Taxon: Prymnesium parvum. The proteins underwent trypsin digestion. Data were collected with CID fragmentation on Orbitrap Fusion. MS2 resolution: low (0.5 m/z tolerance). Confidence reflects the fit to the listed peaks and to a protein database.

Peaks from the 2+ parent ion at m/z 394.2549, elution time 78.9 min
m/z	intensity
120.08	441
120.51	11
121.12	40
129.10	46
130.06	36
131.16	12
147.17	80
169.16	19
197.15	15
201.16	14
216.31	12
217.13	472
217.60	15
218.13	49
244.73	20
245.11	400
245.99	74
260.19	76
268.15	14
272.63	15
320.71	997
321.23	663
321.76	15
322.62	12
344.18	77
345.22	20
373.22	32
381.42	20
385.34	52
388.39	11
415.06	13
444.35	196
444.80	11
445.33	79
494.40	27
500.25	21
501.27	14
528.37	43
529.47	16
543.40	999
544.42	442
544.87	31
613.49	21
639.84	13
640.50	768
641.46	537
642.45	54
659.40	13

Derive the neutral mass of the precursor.
By the relation M = (m/z − 1.00728) × 2, M is 786.495 Da.

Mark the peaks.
{"y1 +K": 147.17, "y2 +L": 260.19, "y3 +L": 373.22, "y4 +A": 444.35, "y5 +V": 543.40, "y6 +P": 640.50, "y6^2": 320.71, "b2 +FP": 245.11, "b3 +V": 344.18, "b5 +AL": 528.37, "y1-H2O": 129.10, "a2": 217.13, "a5": 500.25, "a6": 613.49, "precursor-H2O^2": 385.34, "b5+i": 529.47, "y5+i": 544.42}

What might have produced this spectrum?
FPVALLK
Reliability: 99%